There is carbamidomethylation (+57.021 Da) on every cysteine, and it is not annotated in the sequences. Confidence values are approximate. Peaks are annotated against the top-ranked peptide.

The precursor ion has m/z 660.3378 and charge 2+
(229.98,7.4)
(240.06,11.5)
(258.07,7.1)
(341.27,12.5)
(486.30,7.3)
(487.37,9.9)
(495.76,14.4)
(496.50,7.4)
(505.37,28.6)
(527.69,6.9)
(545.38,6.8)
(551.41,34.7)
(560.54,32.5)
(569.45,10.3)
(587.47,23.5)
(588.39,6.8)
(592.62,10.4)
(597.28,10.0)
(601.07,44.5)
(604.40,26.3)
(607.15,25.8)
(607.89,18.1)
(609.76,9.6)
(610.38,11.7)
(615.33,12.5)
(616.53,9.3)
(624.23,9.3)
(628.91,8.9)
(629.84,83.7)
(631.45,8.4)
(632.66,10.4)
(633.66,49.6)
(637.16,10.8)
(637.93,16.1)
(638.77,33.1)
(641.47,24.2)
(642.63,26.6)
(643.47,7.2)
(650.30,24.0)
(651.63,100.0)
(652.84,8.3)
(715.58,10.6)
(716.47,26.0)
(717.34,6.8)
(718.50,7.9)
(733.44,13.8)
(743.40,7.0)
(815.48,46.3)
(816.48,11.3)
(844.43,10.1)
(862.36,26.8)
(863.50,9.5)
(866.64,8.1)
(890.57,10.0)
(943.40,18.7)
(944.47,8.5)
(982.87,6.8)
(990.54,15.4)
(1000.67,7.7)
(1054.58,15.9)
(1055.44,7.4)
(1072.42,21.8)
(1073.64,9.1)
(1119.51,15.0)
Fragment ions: 505.37: y4; 604.40: y5; 733.44: y6; 862.36: y7; 990.54: y8; 495.76: y8^2; 1119.51: y9; 560.54: y9^2; 587.47: b5; 716.47: b6; 815.48: b7; 943.40: b8; 1072.42: b9; 601.07: b10^2; 844.43: y7-H2O; 551.41: y9-H2O^2; 569.45: b5-H2O; 1054.58: b9-H2O; 651.63: parent-H2O^2; 588.39: b5 M+1; 717.34: b6 M+1; 816.48: b7 M+1; 863.50: y7 M+1; 944.47: b8 M+1
Proposed peptides: {"SIEKEEVKEQT": "very strong"}
Modifications: none
Chemical formula: C55H94N14O23
Calculated mass: 1318.6616 Da
Precursor mass error: -0.4 ppm
Matched intensity: 49%
Protein match: Interferon-induced protein with tetratricopeptide repeats 3 (Ifit3, Q64345)
Location: 393-403
Taxon: Mus musculus

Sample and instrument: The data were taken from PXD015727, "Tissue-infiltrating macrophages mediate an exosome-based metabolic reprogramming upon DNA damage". The sample originates from Mus musculus. Conditions of this sample: run type: fraction series; material: bone marrow-derived macrophage conditioned medium; medium: serum-free medium; time: 24 hours culture; extract: SDS-PAGE gel slices, in-gel trypsin digest. Protein digestion was performed with trypsin. Instrument: LTQ Orbitrap. Fragment m/z values are accurate only to about 0.5.